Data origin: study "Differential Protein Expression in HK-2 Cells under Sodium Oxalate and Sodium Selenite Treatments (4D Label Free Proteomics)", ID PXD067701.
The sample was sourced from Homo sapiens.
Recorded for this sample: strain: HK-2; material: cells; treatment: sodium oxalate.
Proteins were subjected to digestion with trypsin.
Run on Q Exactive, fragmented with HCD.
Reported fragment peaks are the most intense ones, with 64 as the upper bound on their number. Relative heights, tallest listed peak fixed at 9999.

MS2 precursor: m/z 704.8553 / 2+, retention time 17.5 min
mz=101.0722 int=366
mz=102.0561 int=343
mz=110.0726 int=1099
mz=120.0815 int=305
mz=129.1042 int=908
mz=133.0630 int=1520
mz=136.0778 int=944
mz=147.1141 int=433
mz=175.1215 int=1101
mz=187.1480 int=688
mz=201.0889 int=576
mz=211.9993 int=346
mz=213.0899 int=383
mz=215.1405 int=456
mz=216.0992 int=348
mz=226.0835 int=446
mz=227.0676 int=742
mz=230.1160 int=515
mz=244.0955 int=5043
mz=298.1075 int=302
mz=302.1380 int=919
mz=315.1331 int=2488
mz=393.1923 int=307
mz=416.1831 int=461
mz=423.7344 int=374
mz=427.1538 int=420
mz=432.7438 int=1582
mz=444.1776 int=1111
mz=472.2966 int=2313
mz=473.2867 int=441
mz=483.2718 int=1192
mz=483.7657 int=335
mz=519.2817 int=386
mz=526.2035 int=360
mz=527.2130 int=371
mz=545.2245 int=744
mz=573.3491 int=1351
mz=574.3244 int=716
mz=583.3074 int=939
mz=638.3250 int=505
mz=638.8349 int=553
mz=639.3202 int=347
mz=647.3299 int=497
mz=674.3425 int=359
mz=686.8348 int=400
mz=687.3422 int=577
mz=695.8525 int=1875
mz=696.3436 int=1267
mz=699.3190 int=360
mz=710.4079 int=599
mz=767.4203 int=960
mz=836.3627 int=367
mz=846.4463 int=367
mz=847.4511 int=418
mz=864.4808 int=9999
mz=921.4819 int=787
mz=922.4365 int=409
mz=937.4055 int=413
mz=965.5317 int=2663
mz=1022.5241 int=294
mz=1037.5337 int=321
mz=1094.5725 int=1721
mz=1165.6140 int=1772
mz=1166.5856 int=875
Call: DQAETPGHTPSLR, probability 99%
Molecular formula: C58H93N19O22 | Calculated mass: 1407.6743 Da | Error: +15.5 ppm | From protein: Splicing factor 3B subunit 1 (SF3B1, O75533) | Position in protein: 219-231
Identified fragments: y8+ = 864.4808, b2+ = 244.0955, y9+ = 965.5317, b3+ = 315.1331, y4+ = 472.2966, precursor-H2O++ = 695.8525, y11+ = 1165.6140, y10+ = 1094.5725, y8++ = 432.7438, y5+ = 573.3491, precursor-NH3++ = 696.3436, y9++ = 483.2718, b4+ = 444.1776, y1+ = 175.1215, imm H = 110.0726, y7+ = 767.4203, y11++ = 583.3074, int. AET = 302.1380, b5+ = 545.2245, b2-NH3+ = 227.0676, y6+ = 710.4079, int. AE = 201.0889, y12-NH3++ = 638.8349, y12-H2O++ = 638.3250, y12++ = 647.3299, a4+ = 416.1831, b2-H2O+ = 226.0835, b4-NH3+ = 427.1538, y8-NH3+ = 847.4511, b9+ = 937.4055, y8-H2O++ = 423.7344, b5-H2O+ = 527.2130, b8+ = 836.3627, imm Q = 101.0722, a2+ = 216.0992, imm E = 102.0561, int. TPGH = 393.1923, b3-NH3+ = 298.1075